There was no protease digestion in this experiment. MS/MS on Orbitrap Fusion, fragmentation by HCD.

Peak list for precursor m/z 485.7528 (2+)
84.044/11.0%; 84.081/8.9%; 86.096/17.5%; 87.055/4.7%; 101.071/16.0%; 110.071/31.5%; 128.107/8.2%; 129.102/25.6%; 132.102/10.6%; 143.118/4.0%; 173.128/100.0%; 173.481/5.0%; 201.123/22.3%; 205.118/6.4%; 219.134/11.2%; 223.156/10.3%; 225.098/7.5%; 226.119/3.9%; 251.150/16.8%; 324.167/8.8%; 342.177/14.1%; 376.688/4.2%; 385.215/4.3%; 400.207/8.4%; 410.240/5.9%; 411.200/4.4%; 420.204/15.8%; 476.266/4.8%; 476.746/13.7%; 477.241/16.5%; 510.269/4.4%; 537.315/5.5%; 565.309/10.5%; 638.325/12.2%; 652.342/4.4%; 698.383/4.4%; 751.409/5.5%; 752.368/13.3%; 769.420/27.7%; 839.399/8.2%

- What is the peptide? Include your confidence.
  HLGTTQNSL
Chance of being right: 0.99
Runners-up: -

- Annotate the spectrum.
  {"imm Q-NH3": 84.044, "imm L/I": 86.096, "imm N": 87.055, "imm Q": 101.071, "imm H": 110.071, "y1": 132.102, "y2-H2O": 201.123, "y2": 219.134, "a2": 223.156, "b2": 251.150, "b7^2": 376.688, "b8-H2O^2": 411.200, "b8^2": 420.204, "prec-H2O^2": 476.746, "prec-NH3^2": 477.241, "b5": 510.269, "b6": 638.325, "b7": 752.368, "b8": 839.399}